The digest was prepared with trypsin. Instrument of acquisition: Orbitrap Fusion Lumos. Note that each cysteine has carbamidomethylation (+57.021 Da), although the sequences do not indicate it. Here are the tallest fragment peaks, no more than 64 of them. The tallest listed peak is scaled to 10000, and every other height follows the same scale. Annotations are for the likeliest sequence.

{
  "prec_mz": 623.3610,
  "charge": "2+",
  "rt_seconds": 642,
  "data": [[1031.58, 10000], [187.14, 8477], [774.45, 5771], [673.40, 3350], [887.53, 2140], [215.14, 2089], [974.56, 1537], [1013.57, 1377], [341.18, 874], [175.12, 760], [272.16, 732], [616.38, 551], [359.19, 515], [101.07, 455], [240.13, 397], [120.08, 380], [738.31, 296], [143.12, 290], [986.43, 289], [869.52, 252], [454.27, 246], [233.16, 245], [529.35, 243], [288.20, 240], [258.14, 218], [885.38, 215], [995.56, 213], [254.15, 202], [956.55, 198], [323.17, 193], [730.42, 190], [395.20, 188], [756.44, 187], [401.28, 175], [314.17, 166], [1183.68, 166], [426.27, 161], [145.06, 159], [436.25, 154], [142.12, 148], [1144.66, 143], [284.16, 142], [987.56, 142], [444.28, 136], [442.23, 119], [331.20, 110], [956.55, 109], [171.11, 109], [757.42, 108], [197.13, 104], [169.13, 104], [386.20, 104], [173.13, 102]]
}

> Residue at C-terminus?
Arginine, written R.

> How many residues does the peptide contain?
12 residues.

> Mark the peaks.
| m/z | ion |
|---|---|
| 1031.58 | y10+ |
| 187.14 | a2+ |
| 774.45 | y7+ |
| 673.40 | y6+ |
| 887.53 | y8+ |
| 215.14 | b2+ |
| 974.56 | y9+ |
| 1013.57 | y10-H2O+ |
| 341.18 | b4-H2O+ |
| 175.12 | y1+ |
| 272.16 | b3+ |
| 616.38 | y5+ |
| 359.19 | b4+ |
| 101.07 | imm Q |
| 240.13 | LGS-H2O internal |
| 143.12 | LG-CO internal |
| 869.52 | y8-H2O+ |
| 454.27 | b5-H2O+ |
| 529.35 | y4+ |
| 288.20 | y2+ |
| 258.14 | LGS internal |
| 254.15 | b3-H2O+ |
| 956.55 | y9-H2O+ |
| 756.44 | y7-H2O+ |
| 401.28 | y3+ |
| 145.06 | GS internal |
| 1144.66 | y11+ |
| 331.20 | a4+ |
| 171.11 | LG internal |
| 757.42 | y7-NH3+ |
| 197.13 | b2-H2O+ |
| 386.20 | GSQL internal |

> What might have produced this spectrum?
TLGSLTGSQLLR
How sure: 0.99